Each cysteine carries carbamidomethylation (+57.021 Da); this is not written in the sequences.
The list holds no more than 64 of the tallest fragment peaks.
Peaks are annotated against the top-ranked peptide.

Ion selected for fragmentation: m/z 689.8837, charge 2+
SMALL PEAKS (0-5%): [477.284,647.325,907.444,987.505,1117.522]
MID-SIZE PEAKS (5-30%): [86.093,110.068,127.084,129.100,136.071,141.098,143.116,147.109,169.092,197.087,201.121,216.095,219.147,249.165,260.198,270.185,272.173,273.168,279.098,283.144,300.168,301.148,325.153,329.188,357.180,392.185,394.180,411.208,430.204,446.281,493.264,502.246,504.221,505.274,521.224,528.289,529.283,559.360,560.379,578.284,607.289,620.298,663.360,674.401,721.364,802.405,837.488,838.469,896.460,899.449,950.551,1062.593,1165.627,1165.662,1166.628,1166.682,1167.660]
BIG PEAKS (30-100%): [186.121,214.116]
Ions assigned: 129.100 (y1-18); 147.109 (y1); 186.121 (a2); 197.087 (b2-17); 214.116 (b2); 216.095 (int(SQ)); 260.198 (y2); 272.173 (int(IW-28)); 279.098 (int(YD)); 283.144 (b3-18); 300.168 (int(IW)); 301.148 (b3); 329.188 (y5-17^2); 392.185 (int(LYD)); 411.208 (b4-18); 446.281 (y3); 505.274 (int(LYDI)); 528.289 (int(DIWI)); 559.360 (y4); 674.401 (y5); 802.405 (b7-18); 950.551 (y7); 1165.627 (y9)
Candidate: NVSQLYDIWIK - confident, 99%
Chemical formula: C65H99N15O18
Calculated monoisotopic mass: 1377.7293 Da
Cleavages seen: 8 of 10
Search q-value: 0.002

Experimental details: Sampled organism(s): Schistosoma haematobium. Proteins were proteolysed with trypsin. Instrument for these spectra: TripleTOF 5600.